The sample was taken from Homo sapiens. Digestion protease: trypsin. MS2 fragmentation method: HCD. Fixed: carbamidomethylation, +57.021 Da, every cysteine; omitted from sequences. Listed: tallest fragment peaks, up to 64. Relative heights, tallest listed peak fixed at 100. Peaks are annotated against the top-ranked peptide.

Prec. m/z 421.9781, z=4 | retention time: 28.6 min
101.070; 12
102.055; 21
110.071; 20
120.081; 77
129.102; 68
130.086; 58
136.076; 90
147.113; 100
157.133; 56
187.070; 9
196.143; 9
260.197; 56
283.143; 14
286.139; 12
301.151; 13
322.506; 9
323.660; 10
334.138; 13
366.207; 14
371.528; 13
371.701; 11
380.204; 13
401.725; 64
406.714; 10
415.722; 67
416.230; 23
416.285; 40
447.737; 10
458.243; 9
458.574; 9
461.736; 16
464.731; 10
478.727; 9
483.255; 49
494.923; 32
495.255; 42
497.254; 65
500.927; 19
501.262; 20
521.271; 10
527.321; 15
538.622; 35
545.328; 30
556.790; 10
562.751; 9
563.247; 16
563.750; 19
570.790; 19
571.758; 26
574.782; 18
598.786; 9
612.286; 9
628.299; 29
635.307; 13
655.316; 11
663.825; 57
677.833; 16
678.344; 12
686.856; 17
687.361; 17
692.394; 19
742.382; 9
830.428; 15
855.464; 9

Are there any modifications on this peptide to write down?
No modification to report.

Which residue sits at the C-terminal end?
Lysine (K).

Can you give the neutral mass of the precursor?
Subtract 1.00728 from the m/z and multiply the result by 4: 1683.883 Da.

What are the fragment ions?
101.070 = immonium Q, 102.055 = immonium E, 110.071 = immonium H, 120.081 = immonium F, 129.102 = y(1)-H2O+, 130.086 = y(1)-NH3+, 136.076 = immonium Y, 147.113 = y(1)+, 157.133 = a(2)+, 187.070 = EG internal, 260.197 = y(2)+, 286.139 = EGV internal, 334.138 = FEG internal, 406.714 = b(7)-H2O++, 415.722 = b(7)++, 416.285 = y(4)+, 458.243 = y(11)+++, 458.574 = y(11)+++ 13C, 497.254 = b(8)++, 500.927 = y(12)+++, 501.262 = y(12)+++ 13C, 527.321 = y(5)-H2O+, 538.622 = y(13)+++, 545.328 = y(5)+, 570.790 = b(9)++, 635.307 = b(10)++, 655.316 = b(11)-NH3++, 663.825 = b(11)++, 678.344 = y(11)-NH3++, 686.856 = y(11)++, 687.361 = y(11)++ 13C, 692.394 = y(6)+, 742.382 = y(12)-NH3++, 830.428 = b(7)+, 855.464 = y(7)+

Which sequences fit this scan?
1. ALQHRSHYFEGVLK	high

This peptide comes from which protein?
5'-AMP-activated protein kinase subunit gamma-1 (PRKAG1, P54619), residues 265 to 278.

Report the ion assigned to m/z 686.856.
That peak, m/z 686.856, is y(11)++: the last 11 residues (HRSHYFEGVLK), charge 2+.

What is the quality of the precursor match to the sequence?
With a calculated m/z of 421.9784, the error comes to -0.7 ppm.